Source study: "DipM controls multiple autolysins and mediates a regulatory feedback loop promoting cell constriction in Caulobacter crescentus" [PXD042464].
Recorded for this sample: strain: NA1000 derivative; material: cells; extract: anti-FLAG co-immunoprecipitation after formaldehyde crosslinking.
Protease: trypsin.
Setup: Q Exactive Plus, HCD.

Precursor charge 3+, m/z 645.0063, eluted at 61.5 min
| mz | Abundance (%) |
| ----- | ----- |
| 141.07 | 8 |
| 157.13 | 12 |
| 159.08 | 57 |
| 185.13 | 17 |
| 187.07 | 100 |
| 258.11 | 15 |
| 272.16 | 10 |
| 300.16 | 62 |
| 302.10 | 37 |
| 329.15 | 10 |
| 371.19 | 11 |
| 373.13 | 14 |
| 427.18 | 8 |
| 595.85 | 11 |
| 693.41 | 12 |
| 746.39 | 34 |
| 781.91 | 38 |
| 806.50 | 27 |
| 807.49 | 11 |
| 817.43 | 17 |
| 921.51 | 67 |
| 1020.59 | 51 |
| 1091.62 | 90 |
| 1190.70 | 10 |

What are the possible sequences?
DALAAGEDVAVDLLNYRK
Confidence in the match: 99%

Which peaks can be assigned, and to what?
693.41 y5, 806.50 y6, 921.51 y7, 1020.59 y8, 1091.62 y9, 1190.70 y10, 595.85 y10²⁺, 746.39 y13²⁺, 781.91 y14²⁺, 817.43 y15²⁺, 187.07 b2, 300.16 b3, 371.19 b4, 159.08 a2, 272.16 a3, 157.13 int AL-CO, 185.13 int AL, 258.11 int AGE, 302.10 int GED, 329.15 int AAGE, 373.13 int AGED

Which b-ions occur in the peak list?
b2, b3 and b4.

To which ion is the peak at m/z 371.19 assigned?
Peak at m/z 371.19, assigned b4: the first 4 residues (DALA), charge 1+.